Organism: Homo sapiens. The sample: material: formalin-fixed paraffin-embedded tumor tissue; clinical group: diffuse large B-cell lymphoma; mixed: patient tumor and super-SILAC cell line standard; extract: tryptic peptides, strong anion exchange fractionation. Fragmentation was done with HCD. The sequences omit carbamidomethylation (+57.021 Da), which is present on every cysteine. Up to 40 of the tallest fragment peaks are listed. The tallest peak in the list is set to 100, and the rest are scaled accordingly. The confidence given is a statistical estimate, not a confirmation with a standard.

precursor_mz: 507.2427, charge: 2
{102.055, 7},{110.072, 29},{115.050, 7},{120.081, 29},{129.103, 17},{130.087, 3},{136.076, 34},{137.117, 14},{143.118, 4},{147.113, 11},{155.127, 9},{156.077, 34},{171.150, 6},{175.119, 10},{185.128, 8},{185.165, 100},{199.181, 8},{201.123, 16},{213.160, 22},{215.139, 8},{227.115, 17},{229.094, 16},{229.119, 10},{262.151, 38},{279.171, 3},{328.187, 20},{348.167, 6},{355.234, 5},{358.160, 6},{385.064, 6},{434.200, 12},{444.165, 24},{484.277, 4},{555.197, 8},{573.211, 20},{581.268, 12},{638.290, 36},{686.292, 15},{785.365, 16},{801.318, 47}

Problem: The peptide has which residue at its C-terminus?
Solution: H, histidine.

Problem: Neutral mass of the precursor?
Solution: The neutral mass is 1012.471 Da, from (m/z − 1.00728) × 2.

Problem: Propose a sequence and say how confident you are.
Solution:
- VIDIEGCAH 0.99

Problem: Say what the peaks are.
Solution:
  156.08 y1
  227.12 y2
  444.17 y4
  573.21 y5
  686.29 y6
  801.32 y7
  213.16 b2
  328.19 b3
  555.20 y5-18
  185.17 a2
  201.12 internal ID-28
  229.12 internal ID
  358.16 internal DIE
  102.06 imm. E
  110.07 imm. H

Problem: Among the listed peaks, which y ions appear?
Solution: y1, y2, y4, y5, y6 and y7.

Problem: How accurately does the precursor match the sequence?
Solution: The m/z calculates to 507.2397, so the error is +6.0 ppm.